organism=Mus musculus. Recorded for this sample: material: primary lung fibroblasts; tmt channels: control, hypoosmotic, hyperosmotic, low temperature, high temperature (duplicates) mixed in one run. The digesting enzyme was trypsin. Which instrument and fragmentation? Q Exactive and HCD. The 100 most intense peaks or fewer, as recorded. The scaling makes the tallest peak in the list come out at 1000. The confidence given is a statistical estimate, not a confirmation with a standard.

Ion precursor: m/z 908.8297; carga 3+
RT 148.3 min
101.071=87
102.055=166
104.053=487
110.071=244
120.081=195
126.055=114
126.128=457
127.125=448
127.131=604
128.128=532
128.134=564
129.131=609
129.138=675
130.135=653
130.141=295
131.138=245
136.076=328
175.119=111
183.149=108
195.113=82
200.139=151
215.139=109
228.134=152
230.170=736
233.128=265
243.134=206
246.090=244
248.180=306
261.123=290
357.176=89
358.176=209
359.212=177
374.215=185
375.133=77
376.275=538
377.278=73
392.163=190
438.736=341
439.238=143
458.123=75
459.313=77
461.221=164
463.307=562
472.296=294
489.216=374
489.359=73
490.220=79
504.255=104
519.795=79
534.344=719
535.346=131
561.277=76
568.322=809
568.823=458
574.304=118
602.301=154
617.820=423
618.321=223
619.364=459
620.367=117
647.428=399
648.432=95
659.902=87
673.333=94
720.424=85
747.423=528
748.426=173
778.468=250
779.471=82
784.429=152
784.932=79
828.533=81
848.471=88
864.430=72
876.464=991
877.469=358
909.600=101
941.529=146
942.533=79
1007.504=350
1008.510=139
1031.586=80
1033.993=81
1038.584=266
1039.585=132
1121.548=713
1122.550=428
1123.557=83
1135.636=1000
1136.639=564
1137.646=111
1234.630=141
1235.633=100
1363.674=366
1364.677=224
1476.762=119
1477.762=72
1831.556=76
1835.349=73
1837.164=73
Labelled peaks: y1 +K(tmt) (376.28), y2 +S (463.31), y3 +A (534.34), y4 +I (647.43), y5 +M (778.47), y6 +Y (941.53), y7 +P (1038.58), y7^2 (519.80), y8 +P (1135.64), y8^2 (568.32), b1 +(tmt)-E (359.21), b2 +L (472.30), b3 +F (619.36), b4 +Q (747.42), b5 +E (876.46), b6 +M (1007.50), b7 +N (1121.55), b8 +I (1234.63), b9 +E (1363.67), b10 +L (1476.76), a5 (848.47), int. PP (195.11), int. NI-CO (200.14), int. IE-CO (215.14), int. NI (228.13), int. PY-CO (233.13), int. IE (243.13), int. MN (246.09), int. PY (261.12), int. NIE (357.18), int. PPY (358.18), int. EMN (375.13), int. PYM (392.16), int. PPYM (489.22), int. PPYMI (602.30), int. PPYMIA (673.33), Q immonium (101.07), E immonium (102.06), M immonium (104.05), F immonium (120.08), Y immonium (136.08), tag ion (230.17), reporter ion (126.13), reporter ion (127.13), reporter ion (127.13), reporter ion (128.13), reporter ion (128.13), reporter ion (129.13), reporter ion (129.14), reporter ion (130.14), reporter ion (130.14), reporter ion (131.14), y1 iso1 (377.28), int. PPYM iso1 (490.22), y3 iso1 (535.35), y8^2 iso1 (568.82), b3 iso1 (620.37), y4 iso1 (648.43), b4 iso1 (748.43), y5 iso1 (779.47), b5 iso1 (877.47), y6 iso1 (942.53), b6 iso1 (1008.51), y7 iso1 (1039.59), b7 iso1 (1122.55), b7 iso2 (1123.56), y8 iso1 (1136.64), y8 iso2 (1137.65), b8 iso1 (1235.63), b9 iso1 (1364.68), b10 iso1 (1477.76)
Rank 1: (tmt)-ELFQEMNIELIPPYMIASK(tmt)
Posterior probability: 99%
Close rivals: -
Modified residues: a TMT 6/10/11-plex tag on the N-terminus and a TMT 6/10/11-plex tag on K19; Formula: C120[13C]8H204N24[15N]2O34S2; Cleavages seen: 18 of 18; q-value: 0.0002; Observed mass: 2723.467 Da; Stretches of unproven order: none